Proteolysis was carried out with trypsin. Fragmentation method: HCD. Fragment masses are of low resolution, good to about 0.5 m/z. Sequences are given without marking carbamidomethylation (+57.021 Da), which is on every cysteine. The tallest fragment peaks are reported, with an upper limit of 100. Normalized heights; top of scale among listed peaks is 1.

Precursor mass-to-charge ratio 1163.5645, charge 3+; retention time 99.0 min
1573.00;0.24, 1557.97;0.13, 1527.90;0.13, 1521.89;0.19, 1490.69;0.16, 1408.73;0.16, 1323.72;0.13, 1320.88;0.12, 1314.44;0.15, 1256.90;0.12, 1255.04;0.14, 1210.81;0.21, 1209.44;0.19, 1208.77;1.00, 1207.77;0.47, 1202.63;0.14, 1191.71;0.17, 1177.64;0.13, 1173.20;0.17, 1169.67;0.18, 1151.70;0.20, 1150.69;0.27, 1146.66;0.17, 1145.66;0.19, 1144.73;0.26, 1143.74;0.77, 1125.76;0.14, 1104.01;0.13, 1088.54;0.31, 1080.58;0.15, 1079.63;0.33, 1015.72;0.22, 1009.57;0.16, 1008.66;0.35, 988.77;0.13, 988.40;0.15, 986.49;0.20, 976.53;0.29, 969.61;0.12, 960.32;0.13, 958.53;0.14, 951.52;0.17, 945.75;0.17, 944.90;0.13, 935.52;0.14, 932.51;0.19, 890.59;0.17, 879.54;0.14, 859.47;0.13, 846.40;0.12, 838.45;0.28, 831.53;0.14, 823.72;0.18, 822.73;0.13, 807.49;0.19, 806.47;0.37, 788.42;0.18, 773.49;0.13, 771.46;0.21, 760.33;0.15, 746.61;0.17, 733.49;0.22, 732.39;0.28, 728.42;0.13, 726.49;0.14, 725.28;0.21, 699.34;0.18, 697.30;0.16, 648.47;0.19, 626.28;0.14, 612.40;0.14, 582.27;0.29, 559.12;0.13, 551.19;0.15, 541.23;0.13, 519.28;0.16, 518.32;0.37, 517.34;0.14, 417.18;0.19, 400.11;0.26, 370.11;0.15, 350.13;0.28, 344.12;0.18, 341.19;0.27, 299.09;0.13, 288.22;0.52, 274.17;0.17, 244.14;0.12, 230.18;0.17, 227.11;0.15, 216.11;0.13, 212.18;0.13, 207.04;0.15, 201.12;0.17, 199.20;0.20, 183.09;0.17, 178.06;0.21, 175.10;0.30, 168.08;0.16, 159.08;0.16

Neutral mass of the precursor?
Result 3487.672 Da; calc: (m/z − 1.00728) × 3.

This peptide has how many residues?
31 residues long.

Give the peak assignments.
175.10 = y1+ | 288.22 = y2+ | 417.18 = y3+ | 518.32 = y4+ | 732.39 = y6+ | 879.54 = y7+ | 1008.66 = y8+ | 1079.63 = y9+ | 1150.69 = y10+ | 1207.77 = y11+ | 1320.88 = y12+ | 969.61 = y18++ | 1169.67 = y22++ | 350.13 = b2+ | 806.47 = b6+ | 935.52 = b7+ | 788.42 = b6-H2O+ | 159.08 = imm(W) | 519.28 = y4+ 13C | 807.49 = b6+ 13C | 1009.57 = y8+ 13C | 1080.58 = y9+ 13C | 1151.70 = y10+ 13C

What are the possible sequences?
YWSQQIEESTTVVTSQTAEIGAAEM[+15.9949]TLTELR (confidence 0.99)

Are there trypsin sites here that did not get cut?
Count: 0.

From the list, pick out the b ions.
b2, b6 and b7.

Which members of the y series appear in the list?
y1, y2, y3, y4, y6, y7, y8, y9, y10, y11, y12, y18 and y22.

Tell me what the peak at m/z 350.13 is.
The signal at m/z 350.13 is annotated b2+: the first 2 residues (YW), charge 1+.